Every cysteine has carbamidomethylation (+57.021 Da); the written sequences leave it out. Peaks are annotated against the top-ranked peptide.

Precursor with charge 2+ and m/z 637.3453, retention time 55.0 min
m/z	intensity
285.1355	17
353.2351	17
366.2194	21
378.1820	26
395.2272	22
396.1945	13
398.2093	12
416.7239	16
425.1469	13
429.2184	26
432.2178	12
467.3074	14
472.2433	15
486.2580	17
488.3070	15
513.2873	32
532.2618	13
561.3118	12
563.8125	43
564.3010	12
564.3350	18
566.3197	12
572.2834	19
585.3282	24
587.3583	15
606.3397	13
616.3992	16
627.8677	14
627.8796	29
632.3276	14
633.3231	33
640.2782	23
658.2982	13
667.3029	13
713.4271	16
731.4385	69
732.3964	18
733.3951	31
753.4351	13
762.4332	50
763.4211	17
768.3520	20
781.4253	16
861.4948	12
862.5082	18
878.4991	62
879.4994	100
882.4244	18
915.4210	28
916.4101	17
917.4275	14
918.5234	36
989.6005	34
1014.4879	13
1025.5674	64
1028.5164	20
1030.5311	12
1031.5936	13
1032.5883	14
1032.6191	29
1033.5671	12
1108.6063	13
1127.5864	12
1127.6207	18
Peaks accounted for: y4 488.3070, y5 +K 616.3992, y6 +D 731.4385, y6(2+) 366.2194, y7 +F 878.4991, y8 +F 1025.5674, y8(2+) 513.2873, y9(2+) +T 563.8125, b3 +FTF 396.1945, b5 +FD 658.2982, b7 +KE 915.4210, b8 +I 1028.5164, b9 +V 1127.5864, b9(2+) 564.3010, y6-H2O 713.4271, y9-H2O 1108.6063, b3-H2O 378.1820, b5-H2O 640.2782, int. DKEI 486.2580
Possible peptides:
- FTFFDKEIVK [0.99]
Modifications: none; Monoisotopic mass: 1272.6754 Da; Precursor error: +0.5 ppm; Matched intensity: 36%; Bond coverage: 9 of 9; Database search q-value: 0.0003; Observed mass: 1272.676 Da

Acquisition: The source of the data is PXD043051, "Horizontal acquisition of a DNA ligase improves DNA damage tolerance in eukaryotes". Taxon: Adineta vaga. Conditions of this sample: material: whole animal soluble protein extract. The proteins were cleaved with trypsin. The instrument used was timsTOF Pro.